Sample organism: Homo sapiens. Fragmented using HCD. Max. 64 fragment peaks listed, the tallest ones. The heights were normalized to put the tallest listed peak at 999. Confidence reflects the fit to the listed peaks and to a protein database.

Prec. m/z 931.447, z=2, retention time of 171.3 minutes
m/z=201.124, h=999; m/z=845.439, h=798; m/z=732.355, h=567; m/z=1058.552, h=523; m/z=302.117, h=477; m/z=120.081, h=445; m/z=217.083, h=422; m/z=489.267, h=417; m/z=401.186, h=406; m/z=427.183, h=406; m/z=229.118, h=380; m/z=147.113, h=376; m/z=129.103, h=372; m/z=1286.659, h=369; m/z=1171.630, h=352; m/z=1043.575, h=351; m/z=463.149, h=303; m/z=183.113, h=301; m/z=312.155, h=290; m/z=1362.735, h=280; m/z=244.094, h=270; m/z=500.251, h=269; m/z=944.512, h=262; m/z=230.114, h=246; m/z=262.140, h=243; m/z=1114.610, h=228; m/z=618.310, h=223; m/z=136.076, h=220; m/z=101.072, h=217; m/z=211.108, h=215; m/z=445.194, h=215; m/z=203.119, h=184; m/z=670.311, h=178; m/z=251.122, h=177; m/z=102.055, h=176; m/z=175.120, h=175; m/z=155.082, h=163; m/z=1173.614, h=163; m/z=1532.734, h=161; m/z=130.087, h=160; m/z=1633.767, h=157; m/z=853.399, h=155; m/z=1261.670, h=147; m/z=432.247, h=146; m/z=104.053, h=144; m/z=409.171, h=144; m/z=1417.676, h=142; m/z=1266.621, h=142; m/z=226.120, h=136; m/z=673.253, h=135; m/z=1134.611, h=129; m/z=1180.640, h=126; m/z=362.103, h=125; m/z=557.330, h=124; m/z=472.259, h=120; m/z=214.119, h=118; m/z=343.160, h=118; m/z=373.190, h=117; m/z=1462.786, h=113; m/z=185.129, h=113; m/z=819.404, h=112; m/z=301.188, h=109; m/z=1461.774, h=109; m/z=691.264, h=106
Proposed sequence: EVTDMN[Deamidated]LNVINEGGIDK [99%]
PTMs: deamidation on N6 | Calculated monoisotopic mass: 1860.8775 Da | Intensity explained: 59% | Backbone bonds with an ion: 14 of 16 | Protein: Protein Niban 2 (NIBAN2, Q96TA1) | Residues: 368-384 | Protein's organism: Homo sapiens | Neutral mass: 1860.879 Da | Stretches of unproven order: E1-V2, G14-I15
Annotated peaks:
ion	m/z
a(1)	102.06
imm M	104.05
y(1)-H2O	129.10
y(1)-NH3	130.09
y(1)	147.11
a(2)	201.12
b(2)-H2O	211.11
int. NV	214.12
int. TD	217.08
b(2)	229.12
int. NE	244.09
y(2)	262.14
b(3)-H2O	312.16
int. N[Deamidated]LN	343.16
int. DMN[Deamidated]	362.10
b(4)-H2O	427.18
y(4)	432.25
b(4)	445.19
int. TDMN[Deamidated]	463.15
y(5)	489.27
y(6)	618.31
b(6)-H2O	673.25
b(6)	691.26
y(7)	732.36
y(8)	845.44
y(9)	944.51
y(10)	1058.55
y(11)	1171.63
y(12)	1286.66
y(14)	1532.73
y(15)	1633.77